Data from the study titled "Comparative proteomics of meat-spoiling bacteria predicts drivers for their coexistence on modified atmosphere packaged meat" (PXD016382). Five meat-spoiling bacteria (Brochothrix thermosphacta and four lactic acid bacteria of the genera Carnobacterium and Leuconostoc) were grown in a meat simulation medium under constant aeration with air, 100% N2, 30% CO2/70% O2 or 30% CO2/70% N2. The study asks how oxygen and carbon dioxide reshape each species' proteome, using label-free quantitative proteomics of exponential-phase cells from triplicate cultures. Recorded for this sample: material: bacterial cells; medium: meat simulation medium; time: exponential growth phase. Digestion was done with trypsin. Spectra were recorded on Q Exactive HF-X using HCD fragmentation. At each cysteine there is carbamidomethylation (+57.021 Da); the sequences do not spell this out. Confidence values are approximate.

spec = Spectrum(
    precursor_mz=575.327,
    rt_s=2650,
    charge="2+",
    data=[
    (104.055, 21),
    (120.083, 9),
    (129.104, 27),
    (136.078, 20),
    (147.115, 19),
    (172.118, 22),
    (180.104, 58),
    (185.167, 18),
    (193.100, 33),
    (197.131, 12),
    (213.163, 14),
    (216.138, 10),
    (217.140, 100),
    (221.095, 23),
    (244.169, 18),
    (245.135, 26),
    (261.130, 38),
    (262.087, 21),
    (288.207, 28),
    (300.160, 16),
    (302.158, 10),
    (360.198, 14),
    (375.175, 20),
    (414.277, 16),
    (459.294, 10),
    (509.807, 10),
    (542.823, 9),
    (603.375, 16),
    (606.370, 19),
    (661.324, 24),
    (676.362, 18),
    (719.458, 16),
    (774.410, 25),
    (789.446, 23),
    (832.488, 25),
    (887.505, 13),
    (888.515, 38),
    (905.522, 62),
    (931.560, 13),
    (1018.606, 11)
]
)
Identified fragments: 147.115 -> y1, 244.169 -> y2, 459.294 -> y4, 606.370 -> y5, 719.458 -> y6, 905.522 -> y8, 1018.606 -> y9, 509.807 -> y9^2, 245.135 -> b2, 302.158 -> b3, 129.104 -> y1-H2O, 887.505 -> y8-H2O, 217.140 -> a2, 300.160 -> LGE internal, 104.055 -> imm. M, 120.083 -> imm. F
Rank 1: MLGELFSKPK (confident)
Modified residues: none
Molecular formula: C53H88N12O14S
Monoisotopic mass: 1148.6264 Da
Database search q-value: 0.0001
From protein: Acetyl-coenzyme A carboxylase carboxyl transferase subunit beta (accD, A0A2X0QC85)
Measured neutral mass: 1148.639 Da
Order not shown by the fragments: S7-K8